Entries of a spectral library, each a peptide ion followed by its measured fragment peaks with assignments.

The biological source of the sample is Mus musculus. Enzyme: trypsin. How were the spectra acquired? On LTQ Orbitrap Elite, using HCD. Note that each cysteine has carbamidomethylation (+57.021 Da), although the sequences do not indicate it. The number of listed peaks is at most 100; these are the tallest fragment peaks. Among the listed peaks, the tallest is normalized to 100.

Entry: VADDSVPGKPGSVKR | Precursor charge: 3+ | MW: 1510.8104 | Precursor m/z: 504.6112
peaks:
129.055 | 18.6; 129.103 | 49.2; 130.085 | 2.2; 131.070 | 34.0; 142.122 | 2.2; 143.118 | 55.3 (a2+)
147.112 | 3.7; 149.081 | 34.7; 155.081 | 2.7; 158.081 | 20.9; 159.075 | 2.0; 159.112 | 3.2
167.091 | 3.9; 169.133 | 2.7; 171.113 | 30.6 (b2+); 173.080 | 4.1; 175.118 | 13.5 (y1+); 186.124 | 15.8
187.071 | 3.0; 187.097 | 3.7; 187.144 | 100.0; 203.066 | 4.5; 203.091 | 2.7; 205.107 | 7.4
210.025 | 11.2; 215.139 | 20.9; 223.119 | 15.3; 229.106 | 2.6; 231.062 | 7.1; 232.165 | 3.6
240.133 | 2.2; 241.127 | 10.6; 265.130 | 3.0; 279.143 | 3.8; 283.177 | 50.4 (int PGK); 284.123 | 3.5
286.138 | 3.2 (b3+); 300.083 | 29.2 (int DDS-H2O); 302.096 | 8.3 (int ADD); 315.165 | 5.3; 318.093 | 20.4 (int DDS); 322.197 | 3.2 (y6++)
322.701 | 3.5; 339.166 | 5.0; 339.623 | 2.6; 349.209 | 3.2; 371.117 | 18.2; 376.192 | 4.7
389.130 | 13.8 (int ADDS); 389.204 | 7.4; 396.711 | 4.3; 399.151 | 11.2; 413.201 | 5.0; 425.173 | 2.9
442.188 | 8.1; 443.232 | 4.6; 450.255 | 8.6; 460.203 | 2.8 (a5+); 463.283 | 83.9 (y9++); 469.277 | 2.9 (int PGSVK)
470.188 | 9.9 (b5-H2O+); 487.231 | 25.0; 488.202 | 8.9 (b5+); 512.814 | 5.1 (y10++); 546.335 | 3.5 (y5+); 556.329 | 4.3 (y11++)
613.843 | 4.5 (y12++); 636.321 | 38.8; 643.389 | 94.0 (y6+); 662.854 | 3.2 (y13-NH3++); 671.361 | 14.2 (y13++); 671.855 | 21.3
706.880 | 15.4 (y14++); 792.410 | 61.3; 828.504 | 4.8 (y8+); 829.505 | 5.2; 925.559 | 92.2 (y9+); 1380.650 | 4.1
ID confidence: 99%

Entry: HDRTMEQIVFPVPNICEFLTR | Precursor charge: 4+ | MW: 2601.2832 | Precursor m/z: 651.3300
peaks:
120.081 | 39.1 (imm(F)); 121.032 | 3.8; 122.081 | 10.6; 123.080 | 5.7; 129.102 | 12.3; 133.043 | 3.5 (imm(C(cam)))
133.085 | 11.3; 134.993 | 11.4; 136.075 | 6.5; 146.993 | 4.4; 153.003 | 4.4; 155.106 | 5.1
160.042 | 6.4; 167.081 | 7.0; 169.133 | 16.6 (int PV-CO); 173.128 | 9.4; 175.119 | 11.9 (y1+); 176.019 | 7.4
177.112 | 4.7; 178.052 | 18.5; 184.107 | 8.2 (int PN-CO); 185.164 | 11.7 (int IV-CO); 187.041 | 4.0; 194.030 | 5.2
197.129 | 7.6 (int PV); 200.138 | 3.6; 201.086 | 7.0; 201.123 | 8.6; 203.019 | 12.9; 210.024 | 17.6
212.040 | 8.0; 212.102 | 52.5 (int PN); 213.161 | 4.6 (int IV); 215.139 | 6.3 (int LT); 217.081 | 4.0; 217.135 | 4.1 (int FP-CO)
231.096 | 4.2; 235.168 | 3.6; 243.133 | 3.3; 245.076 | 5.4; 245.128 | 9.0 (int FP); 259.138 | 3.4 (y2-NH3+)
263.163 | 4.6; 268.164 | 5.7; 270.144 | 6.6; 276.166 | 9.7 (y2+); 280.165 | 5.4; 286.176 | 3.9
288.202 | 19.6; 290.080 | 3.9 (int CE); 294.180 | 3.8 (int PVP); 296.160 | 10.0; 297.191 | 3.7; 311.170 | 5.3 (int VPN)
314.170 | 10.8; 325.186 | 13.3 (int PNI); 344.195 | 6.8 (int VFP); 358.159 | 4.4; 383.190 | 25.2; 389.249 | 8.7 (y3+)
401.200 | 6.7; 413.199 | 5.0 (y6++); 424.255 | 5.0 (int VPNI); 435.696 | 5.1; 437.146 | 4.0 (int CEF); 447.346 | 4.0
449.693 | 63.6 (b7++); 492.238 | 21.6; 496.275 | 9.6; 506.235 | 100.0 (b8++); 521.307 | 4.1 (int PVPNI); 536.318 | 20.1 (y4+)
541.771 | 10.6; 555.769 | 90.3 (b9++); 566.775 | 7.2 (y9-NH3++); 575.287 | 28.8 (y9++); 615.306 | 5.8; 629.303 | 45.7 (b10++)
665.359 | 23.3 (y5+); 677.828 | 9.9 (b11++); 717.426 | 22.8; 727.363 | 5.7 (b12++); 770.316 | 3.8 (b6+); 788.464 | 18.2
825.389 | 48.0 (y6+); 872.453 | 4.1; 898.379 | 13.4 (b7+); 901.546 | 7.5; 938.473 | 21.3 (y7+); 983.467 | 3.8 (a8+)
988.581 | 13.6; 1011.464 | 14.2 (b8+); 1052.516 | 17.4 (y8+); 1063.483 | 5.9; 1082.537 | 6.1 (a9+); 1110.531 | 20.7 (b9+)
1132.543 | 8.0 (y9-NH3+); 1149.567 | 46.9 (y9+); 1229.607 | 4.5 (a10+); 1257.598 | 13.5 (b10+)
ID confidence: 99%

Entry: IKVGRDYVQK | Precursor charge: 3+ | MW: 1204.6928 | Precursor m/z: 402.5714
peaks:
120.080 | 1.2; 129.054 | 4.4; 129.065 | 1.1; 129.102 | 100.0 (y1-H2O+); 130.086 | 12.8 (y1-NH3+); 131.070 | 6.8
133.086 | 5.6; 136.076 | 4.1 (imm(Y)); 145.085 | 1.2; 147.102 | 1.7; 147.113 | 17.6 (y1+); 149.081 | 3.6
157.097 | 2.0; 163.096 | 2.1; 164.091 | 1.0; 173.080 | 1.3; 175.118 | 2.3; 183.149 | 2.0
187.096 | 1.2; 195.112 | 2.4; 213.123 | 1.0; 223.117 | 2.3; 237.133 | 2.2; 239.149 | 6.5
240.134 | 7.7; 242.186 | 2.2 (b2+); 255.144 | 1.2; 256.166 | 1.1; 257.160 | 7.3 (y2-H2O+); 258.144 | 14.4 (y2-NH3+)
261.132 | 2.0; 275.171 | 4.4 (y2+); 279.143 | 2.2; 282.149 | 1.2; 297.154 | 2.9; 311.169 | 1.2
331.684 | 8.2; 359.202 | 2.9; 364.874 | 1.9 (y9+++); 367.196 | 7.8; 385.206 | 13.4; 387.219 | 1.3
395.732 | 5.2; 409.729 | 3.2; 418.243 | 2.7; 428.226 | 5.3 (int VGRD); 433.229 | 4.6 (y7++); 451.250 | 1.1
452.275 | 3.8; 458.273 | 1.1; 465.246 | 2.0; 473.760 | 2.8 (y8-H2O++); 474.252 | 6.3 (y8-NH3++); 482.764 | 35.1 (y8++)
537.302 | 3.3 (y4+); 538.300 | 7.1 (y9-NH3++); 546.811 | 21.9 (y9++); 556.317 | 2.0; 563.291 | 4.6; 574.329 | 1.8
590.311 | 2.4; 591.289 | 8.7; 608.316 | 1.2; 662.361 | 9.1; 690.357 | 17.9; 707.386 | 2.6
719.373 | 4.7; 790.443 | 6.7; 801.426 | 2.4; 818.427 | 14.2; 819.418 | 8.0; 832.462 | 1.0 (b7+)
836.432 | 2.7; 848.433 | 3.2; 865.448 | 5.0 (y7+); 946.510 | 5.8 (y8-H2O+); 964.517 | 5.8 (y8+)
ID confidence: 99%

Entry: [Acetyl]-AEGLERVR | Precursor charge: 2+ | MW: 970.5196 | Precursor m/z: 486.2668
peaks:
120.080 | 6.7; 122.081 | 10.6; 129.055 | 16.1; 129.102 | 26.4; 130.049 | 3.2; 130.085 | 7.7
131.070 | 30.1; 136.076 | 25.4; 143.081 | 41.2; 143.118 | 10.1 (int GL-CO); 147.102 | 3.3; 147.112 | 10.3
149.081 | 16.1; 155.026 | 6.3; 155.070 | 2.7; 157.097 | 2.5; 158.092 | 8.4 (y1-NH3+); 160.043 | 14.8
171.112 | 6.8 (int GL); 173.080 | 2.6; 175.119 | 70.7 (y1+); 176.020 | 10.2; 176.092 | 10.5; 178.053 | 25.4
187.071 | 5.2 (int EG); 187.096 | 2.8; 191.084 | 22.9; 197.129 | 4.9; 205.106 | 8.0; 210.025 | 16.0
212.040 | 4.7; 215.059 | 6.2; 215.648 | 33.9; 216.158 | 17.7; 219.079 | 4.9; 223.117 | 4.5
223.155 | 6.0; 243.097 | 29.1 (b2+); 244.164 | 2.6; 249.159 | 8.1; 251.149 | 2.6; 254.149 | 3.1
257.159 | 3.1 (y2-NH3+); 269.124 | 2.5; 274.187 | 18.9 (y2+); 276.035 | 9.3; 276.122 | 13.9; 278.152 | 7.5
279.143 | 2.5; 282.144 | 2.8; 292.012 | 6.1; 300.119 | 50.1 (b3+); 326.056 | 14.5; 328.196 | 6.4 (y5-NH3++)
332.133 | 12.7; 332.166 | 3.5; 336.712 | 5.1 (y5++); 347.703 | 2.8; 365.221 | 100.0 (y6++); 399.208 | 2.6 (b7++)
399.728 | 2.6; 404.193 | 2.5; 413.203 | 7.6 (b4+); 413.261 | 19.9 (y3-NH3+); 420.739 | 5.7 (y7-H2O++); 421.231 | 8.2 (y7-NH3++)
429.742 | 21.8 (y7++); 430.289 | 7.9 (y3+); 440.264 | 12.9; 446.223 | 5.5; 448.257 | 5.3; 451.216 | 7.5
456.257 | 5.1 (int GLER); 465.256 | 7.5; 477.262 | 25.4 (prec-H2O++); 494.247 | 8.7; 494.742 | 5.0; 499.302 | 5.9
517.307 | 2.8; 524.294 | 7.1; 542.305 | 53.2 (y4-NH3+); 559.331 | 8.0 (y4+); 573.339 | 2.6; 617.340 | 2.7
655.386 | 12.7 (y5-NH3+); 669.404 | 7.0; 670.386 | 5.5; 687.414 | 5.6; 698.345 | 24.7 (b6+); 712.409 | 58.5 (y6-NH3+)
729.442 | 12.6 (y6+); 740.342 | 2.8; 741.339 | 3.0; 751.365 | 10.9; 769.424 | 14.5 (a7+); 797.410 | 14.0 (b7+)
798.433 | 8.8; 815.430 | 14.3; 823.443 | 9.7; 841.453 | 17.1 (y7-NH3+)
ID confidence: 99%

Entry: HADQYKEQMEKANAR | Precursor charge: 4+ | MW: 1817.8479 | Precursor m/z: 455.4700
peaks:
124.039 | 2.5; 129.066 | 19.0; 129.103 | 58.9; 131.070 | 6.5; 136.076 | 18.3 (imm(Y)); 136.085 | 2.4
141.066 | 11.8; 149.081 | 3.1; 152.035 | 9.0; 156.077 | 31.7; 158.092 | 4.9 (y1-NH3+); 169.048 | 1.9
169.061 | 32.8; 175.119 | 14.6 (y1+); 181.108 | 6.1 (a2+); 186.072 | 2.1; 186.088 | 41.2; 187.144 | 7.0
195.113 | 7.4; 208.072 | 1.7; 209.104 | 17.6 (b2+); 212.103 | 5.3; 213.124 | 4.1; 226.083 | 3.0
235.119 | 7.8; 240.098 | 6.5; 240.134 | 8.2; 243.109 | 10.6; 244.093 | 2.6; 246.091 | 3.0
246.157 | 7.5 (y2+); 253.130 | 18.6; 258.110 | 2.3; 262.083 | 1.9; 269.124 | 7.9; 279.110 | 1.9
280.169 | 6.5 (y5++); 285.619 | 2.0; 295.141 | 5.7; 297.120 | 4.4; 306.119 | 10.2 (b3-H2O+); 314.148 | 1.8
317.127 | 2.2; 324.131 | 12.9 (b3+); 341.158 | 4.6; 343.175 | 4.5 (y3-NH3+); 350.183 | 100.0; 360.199 | 22.2 (y3+)
374.152 | 1.7; 379.541 | 2.1; 410.208 | 2.0 (y7++); 412.218 | 2.7; 414.208 | 1.8 (y4-NH3+); 424.194 | 2.0 (a4+)
428.192 | 2.0 (b7-NH3++); 428.673 | 9.8; 431.237 | 47.4 (y4+); 436.706 | 2.0 (b7++); 437.193 | 7.6; 437.689 | 8.4
445.214 | 2.3; 446.210 | 1.9; 447.199 | 2.2; 451.216 | 2.0 (prec-NH3++++); 452.190 | 20.5 (b4+); 464.225 | 15.6
471.206 | 3.0; 492.226 | 2.3; 492.718 | 1.9; 493.575 | 9.0; 500.731 | 7.5 (b8++); 511.240 | 2.1
521.248 | 2.9; 524.193 | 2.5; 528.249 | 3.0; 529.759 | 10.1 (y9-H2O++); 538.763 | 8.4 (y9++); 559.331 | 19.0 (y5+)
561.609 | 2.0; 575.810 | 1.8; 576.311 | 2.6; 587.262 | 6.5 (a5+); 595.269 | 8.3; 598.233 | 5.0 (b5-NH3+)
602.812 | 6.1 (y10++); 612.332 | 4.7; 615.252 | 14.5 (b5+); 632.281 | 5.8; 666.306 | 2.3; 684.348 | 4.7 (y11++)
685.366 | 2.2; 686.374 | 2.9; 688.377 | 13.0 (y6+); 720.345 | 2.0; 723.326 | 30.8; 725.320 | 8.9
760.412 | 6.4; 819.416 | 5.5 (y7+); 854.381 | 2.7 (b7-H2O+); 947.480 | 2.0 (y8+)
ID confidence: 99%